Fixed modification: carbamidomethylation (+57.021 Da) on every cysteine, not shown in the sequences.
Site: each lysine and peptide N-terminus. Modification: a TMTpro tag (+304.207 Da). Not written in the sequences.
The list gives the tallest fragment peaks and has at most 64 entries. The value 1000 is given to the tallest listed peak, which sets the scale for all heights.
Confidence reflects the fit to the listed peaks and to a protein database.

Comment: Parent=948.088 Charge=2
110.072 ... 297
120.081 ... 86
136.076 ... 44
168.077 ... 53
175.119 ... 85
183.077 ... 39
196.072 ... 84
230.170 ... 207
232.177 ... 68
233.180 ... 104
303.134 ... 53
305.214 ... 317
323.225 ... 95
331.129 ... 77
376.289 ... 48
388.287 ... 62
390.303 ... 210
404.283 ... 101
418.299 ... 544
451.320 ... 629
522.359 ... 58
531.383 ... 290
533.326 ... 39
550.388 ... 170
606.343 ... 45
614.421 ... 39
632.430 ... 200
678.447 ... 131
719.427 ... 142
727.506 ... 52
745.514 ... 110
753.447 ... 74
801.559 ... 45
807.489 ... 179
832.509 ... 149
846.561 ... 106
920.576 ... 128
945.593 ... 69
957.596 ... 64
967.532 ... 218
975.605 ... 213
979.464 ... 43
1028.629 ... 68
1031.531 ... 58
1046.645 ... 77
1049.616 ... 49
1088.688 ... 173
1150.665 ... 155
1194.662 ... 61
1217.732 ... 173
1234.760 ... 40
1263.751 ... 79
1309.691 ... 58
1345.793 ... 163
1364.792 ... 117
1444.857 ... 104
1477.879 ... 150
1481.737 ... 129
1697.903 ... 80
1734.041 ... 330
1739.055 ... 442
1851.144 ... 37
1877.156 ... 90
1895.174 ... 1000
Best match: ILTLTEIEQVK (prob. 0.99)
Modified residues: only the fixed ones | Cleavages seen: 10 of 10 | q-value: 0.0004 | From protein: Meiosis regulator and mRNA stability factor 1 (MARF1, A0A9F2NVA5) | Residues: 1331-1341 | Measured neutral mass: 1894.161 Da
Fragment ions:
110.072 ... 297 (none)
120.081 ... 86 (none)
136.076 ... 44 (none)
168.077 ... 53 (none)
175.119 ... 85 (none)
183.077 ... 39 (none)
196.072 ... 84 (none)
230.170 ... 207 (none)
232.177 ... 68 (none)
233.180 ... 104 (none)
303.134 ... 53 (none)
305.214 ... 317 (tag ion)
323.225 ... 95 (none)
331.129 ... 77 (none)
376.289 ... 48 (none)
388.287 ... 62 (none)
390.303 ... 210 (a1)
404.283 ... 101 (none)
418.299 ... 544 (b1)
451.320 ... 629 (y1)
522.359 ... 58 (none)
531.383 ... 290 (b2)
533.326 ... 39 (none)
550.388 ... 170 (y2)
606.343 ... 45 (none)
614.421 ... 39 (b3-H2O)
632.430 ... 200 (b3)
678.447 ... 131 (y3)
719.427 ... 142 (none)
727.506 ... 52 (b4-H2O)
745.514 ... 110 (b4)
753.447 ... 74 (none)
801.559 ... 45 (none)
807.489 ... 179 (y4)
832.509 ... 149 (none)
846.561 ... 106 (b5)
920.576 ... 128 (y5)
945.593 ... 69 (none)
957.596 ... 64 (b6-H2O)
967.532 ... 218 (none)
975.605 ... 213 (b6)
979.464 ... 43 (none)
1028.629 ... 68 (none)
1031.531 ... 58 (none)
1046.645 ... 77 (none)
1049.616 ... 49 (y6)
1088.688 ... 173 (b7)
1150.665 ... 155 (y7)
1194.662 ... 61 (none)
1217.732 ... 173 (b8)
1234.760 ... 40 (none)
1263.751 ... 79 (y8)
1309.691 ... 58 (none)
1345.793 ... 163 (b9)
1364.792 ... 117 (y9)
1444.857 ... 104 (b10)
1477.879 ... 150 (y10)
1481.737 ... 129 (none)
1697.903 ... 80 (none)
1734.041 ... 330 (none)
1739.055 ... 442 (none)
1851.144 ... 37 (none)
1877.156 ... 90 (none)
1895.174 ... 1000 (parent)

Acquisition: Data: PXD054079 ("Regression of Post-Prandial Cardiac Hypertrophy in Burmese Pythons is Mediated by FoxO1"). Biological source: Python bivittatus. Sample details: material: heart ventricle tissue; mixed: pooled feeding timepoints (TMT multiplex). Enzyme: trypsin. The instrument used was Q Exactive HF-X. Where isotope peaks gave a fragment's charge, it was converted to its singly charged m/z.